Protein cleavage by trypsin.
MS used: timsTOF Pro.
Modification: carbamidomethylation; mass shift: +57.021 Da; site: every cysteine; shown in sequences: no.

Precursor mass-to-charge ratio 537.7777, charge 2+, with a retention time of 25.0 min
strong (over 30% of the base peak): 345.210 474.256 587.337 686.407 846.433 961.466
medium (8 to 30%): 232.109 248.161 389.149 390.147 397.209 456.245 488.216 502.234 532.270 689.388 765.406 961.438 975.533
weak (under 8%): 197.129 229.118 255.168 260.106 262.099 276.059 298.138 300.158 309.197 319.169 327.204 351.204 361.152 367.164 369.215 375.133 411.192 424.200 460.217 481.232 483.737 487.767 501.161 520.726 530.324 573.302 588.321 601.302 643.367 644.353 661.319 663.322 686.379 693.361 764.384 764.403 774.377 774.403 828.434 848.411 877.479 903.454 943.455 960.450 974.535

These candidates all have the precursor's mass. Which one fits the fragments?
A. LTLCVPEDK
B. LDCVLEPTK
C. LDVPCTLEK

The answer is B. Matched b and y ions: 2 for A, 12 for B and 4 for C.

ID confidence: very high
Peak assignments: y7 846.433 | y5 587.337 | y8 961.466 | y3 345.210 | y6 686.407 | y4 474.256 | y4-18 456.245 | b3 389.149 | y2 248.161 | b4 488.216 | int CVLE 502.234 | int CV-28 232.109 | int DCV 375.133 | y3-18 327.204 | a3 361.152 | b5 601.302 | y8^2+ 481.232 | a5 573.302 | y7-18 828.434 | y8-18 943.455 | b2 229.118 | int CV 260.106